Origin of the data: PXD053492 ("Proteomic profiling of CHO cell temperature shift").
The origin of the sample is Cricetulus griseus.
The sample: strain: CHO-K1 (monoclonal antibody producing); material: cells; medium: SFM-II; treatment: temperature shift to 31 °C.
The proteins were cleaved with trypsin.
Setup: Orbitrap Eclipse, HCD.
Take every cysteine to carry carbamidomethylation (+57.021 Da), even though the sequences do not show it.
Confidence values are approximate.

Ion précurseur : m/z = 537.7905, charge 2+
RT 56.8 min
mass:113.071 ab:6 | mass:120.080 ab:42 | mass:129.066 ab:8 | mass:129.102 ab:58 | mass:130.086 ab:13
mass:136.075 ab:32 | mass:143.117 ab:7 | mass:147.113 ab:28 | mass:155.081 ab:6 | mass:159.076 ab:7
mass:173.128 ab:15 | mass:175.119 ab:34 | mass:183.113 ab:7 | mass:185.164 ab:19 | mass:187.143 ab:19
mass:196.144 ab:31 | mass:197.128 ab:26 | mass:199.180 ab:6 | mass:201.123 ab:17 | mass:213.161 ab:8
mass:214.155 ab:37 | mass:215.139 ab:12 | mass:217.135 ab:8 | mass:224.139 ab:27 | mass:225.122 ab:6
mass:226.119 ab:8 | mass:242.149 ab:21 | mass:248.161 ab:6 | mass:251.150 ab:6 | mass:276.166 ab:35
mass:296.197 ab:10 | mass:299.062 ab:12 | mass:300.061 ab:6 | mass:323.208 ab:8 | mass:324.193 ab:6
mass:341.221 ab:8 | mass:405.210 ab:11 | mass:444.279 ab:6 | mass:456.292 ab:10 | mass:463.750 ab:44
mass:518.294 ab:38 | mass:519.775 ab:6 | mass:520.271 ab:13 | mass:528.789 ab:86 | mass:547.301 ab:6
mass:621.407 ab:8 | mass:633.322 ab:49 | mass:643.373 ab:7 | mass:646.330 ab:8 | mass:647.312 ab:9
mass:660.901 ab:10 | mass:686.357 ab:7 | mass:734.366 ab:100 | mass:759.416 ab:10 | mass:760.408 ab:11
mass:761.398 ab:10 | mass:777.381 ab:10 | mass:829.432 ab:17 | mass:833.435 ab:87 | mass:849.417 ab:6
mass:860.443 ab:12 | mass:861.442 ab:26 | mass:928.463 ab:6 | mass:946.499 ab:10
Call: QLVTDLETR
Estimated confidence: 99%
Modifications: none
Molecular formula: C45H79N13O17
Error: -4.9 ppm
Backbone bonds with an ion: 7 of 8
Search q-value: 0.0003
Neutral mass: 1073.566 Da
Order not shown by the fragments: Q1-L2
Fragment annotation:
734.37 y6
833.44 y7
528.79 precursor-H2O^2
633.32 y5
518.29 y4
214.16 a2
276.17 y2
175.12 y1
224.14 b2-H2O
242.15 b2
185.16 int LV-CO
201.12 int VT
173.13 int VT-CO
405.21 y3
341.22 b3
213.16 int LV
323.21 b3-H2O
183.11 int VT-H2O
324.19 b3-NH3
225.12 b2-NH3